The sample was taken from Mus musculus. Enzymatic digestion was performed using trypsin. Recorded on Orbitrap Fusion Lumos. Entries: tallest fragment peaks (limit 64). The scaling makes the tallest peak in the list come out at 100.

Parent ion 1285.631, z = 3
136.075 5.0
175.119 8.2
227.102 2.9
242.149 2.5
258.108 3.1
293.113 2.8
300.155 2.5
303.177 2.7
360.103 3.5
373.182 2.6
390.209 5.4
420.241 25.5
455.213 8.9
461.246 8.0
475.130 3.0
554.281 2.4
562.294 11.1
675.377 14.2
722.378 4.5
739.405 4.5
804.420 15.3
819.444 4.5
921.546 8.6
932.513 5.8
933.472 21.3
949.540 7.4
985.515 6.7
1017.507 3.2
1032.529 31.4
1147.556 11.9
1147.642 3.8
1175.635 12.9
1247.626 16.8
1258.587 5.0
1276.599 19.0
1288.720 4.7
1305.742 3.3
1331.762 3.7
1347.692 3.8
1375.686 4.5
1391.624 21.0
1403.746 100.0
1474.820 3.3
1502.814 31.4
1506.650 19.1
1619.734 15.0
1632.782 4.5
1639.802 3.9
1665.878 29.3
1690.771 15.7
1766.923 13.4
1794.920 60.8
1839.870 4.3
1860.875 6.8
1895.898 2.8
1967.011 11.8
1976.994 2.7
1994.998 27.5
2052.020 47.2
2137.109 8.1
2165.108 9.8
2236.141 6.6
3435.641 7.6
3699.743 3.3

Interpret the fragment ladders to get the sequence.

For precursor m/z 1285.631 and charge 3+: neutral mass 3853.871 Da.

Series: y; read from: C-terminus; start: water plus a proton (19.018):
y1 175.119: +156.101 = R
y2 303.177: +128.058 = Q
y3 390.209: +87.032 = S
y4 461.246: +71.037 = A
y5 562.294: +101.048 = T
y6 675.377: +113.083 = L/I
y7 804.420: +129.043 = E
y9 1032.529: +228.109 = a gap consistent with D + L/I, or E + V, or M + P
y10 1147.556: +115.027 = D
y11 1276.599: +129.043 = E
y12 1391.624: +115.025 = D
y13 1506.650: +115.026 = D
y14 1619.734: +113.084 = L/I
y15 1690.771: +71.037 = A
y17 1860.875: +170.104 = a gap consistent with A + V, or G + L/I
y(n) 3435.641: +1574.766 = a stretch that the mass alone does not identify
MH+ minus the last y ion: 419.24 = D with the terminal +304.21

b ladder as read from the N-terminus, with a proton (1.007) as the base:
b1 420.241: +419.234 = D with the terminal +304.21
b3 739.405: +319.164 = a gap consistent with R + Y
b5 949.540: +210.135 = a gap consistent with L/I + P
b7 1175.635: +226.095 = a gap consistent with E + P
b8 1288.720: +113.085 = L/I
b9 1403.746: +115.026 = D
b10 1502.814: +99.068 = V
b11 1665.878: +163.064 = Y
b12 1794.920: +129.042 = E
b14 1994.998: +200.078 = a gap consistent with A + E
b15 2052.020: +57.022 = G
b16 2165.108: +113.088 = L/I
b17 2236.141: +71.033 = A

Putting the steps together: (+304.21)-D(319.164 Da)(210.135 Da)(226.095 Da)LDVYE(200.078 Da)GLALDDED(228.109 Da)ELTASQR. This is not a full sequence. L = Leu or Ile.

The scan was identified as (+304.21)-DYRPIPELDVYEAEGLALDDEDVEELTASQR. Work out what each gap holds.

The gap of 319.164 is YR, calculated 319.164.
The gap of 210.135 is PI, calculated 210.137.
The gap of 226.095 is PE, calculated 226.095.
The gap of 200.078 is AE, calculated 200.080.
The gap of 228.109 is VE, calculated 228.111.
Its calculated mass is 3853.871 Da, and the precursor gives 3853.871.

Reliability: confident, 99%
Annotated peaks: Imm-Y 136.075; y1+ 175.119; int PE 227.102; int GLA 242.149; int AEG 258.108; int YE 293.113; int EGL 300.155; y2+ 303.177; int DDE 360.103; y3-NH3+ 373.182; y3+ 390.209; b1+ 420.241; int PELD 455.213; y4+ 461.246; int DDED 475.130; int PELDV 554.281; y5+ 562.294; y6+ 675.377; b3-NH3+ 722.378; b3+ 739.405; y7+ 804.420; a5+ 921.546; b5-NH3+ 932.513; b5+ 949.540; b15-H2O++ 1017.507; y9+ 1032.529; y10+ 1147.556; a7+ 1147.642; b7+ 1175.635; y11-H2O+ 1258.587; y11+ 1276.599; b8+ 1288.720; y12+ 1391.624; b9+ 1403.746; a10+ 1474.820; b10+ 1502.814; y13+ 1506.650; y14+ 1619.734; b11+ 1665.878; y15+ 1690.771; a12+ 1766.923; b12+ 1794.920; y17+ 1860.875; a14+ 1967.011; b14-H2O+ 1976.994; b14+ 1994.998; b15+ 2052.020; a16+ 2137.109; b16+ 2165.108; b17+ 2236.141; y30+ 3435.641